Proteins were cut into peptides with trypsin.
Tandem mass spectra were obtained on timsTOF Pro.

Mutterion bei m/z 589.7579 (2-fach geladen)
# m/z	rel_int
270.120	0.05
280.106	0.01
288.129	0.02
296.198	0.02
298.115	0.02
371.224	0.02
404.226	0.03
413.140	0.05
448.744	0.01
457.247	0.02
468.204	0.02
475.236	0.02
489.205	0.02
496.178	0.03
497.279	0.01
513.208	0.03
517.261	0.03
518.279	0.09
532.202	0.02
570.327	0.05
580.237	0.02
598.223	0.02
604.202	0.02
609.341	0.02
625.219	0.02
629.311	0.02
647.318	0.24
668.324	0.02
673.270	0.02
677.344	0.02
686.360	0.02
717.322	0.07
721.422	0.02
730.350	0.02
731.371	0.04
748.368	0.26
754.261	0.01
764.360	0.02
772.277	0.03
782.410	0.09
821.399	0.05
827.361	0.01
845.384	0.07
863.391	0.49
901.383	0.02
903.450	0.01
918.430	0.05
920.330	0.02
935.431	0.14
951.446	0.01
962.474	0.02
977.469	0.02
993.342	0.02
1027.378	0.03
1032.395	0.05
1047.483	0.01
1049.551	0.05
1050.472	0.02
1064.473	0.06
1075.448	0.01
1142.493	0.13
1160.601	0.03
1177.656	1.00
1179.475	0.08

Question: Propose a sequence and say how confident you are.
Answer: EWDTEEEIK - 0.99

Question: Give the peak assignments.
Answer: 288.129: a2; 298.115: b2-18; 371.224: y3-18; 413.140: b3-18; 518.279: y4; 532.202: b4; 629.311: y5-18; 647.318: y5; 730.350: y6-18; 748.368: y6; 772.277: b6-18; 845.384: y7-18; 863.391: y7; 1032.395: b8

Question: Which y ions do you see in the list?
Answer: y4, y5, y6 and y7.

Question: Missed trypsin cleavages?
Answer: No missed cleavages.

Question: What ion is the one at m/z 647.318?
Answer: Ion y5 is the peak at m/z 647.318: the last 5 residues (EEEIK), charge 1+.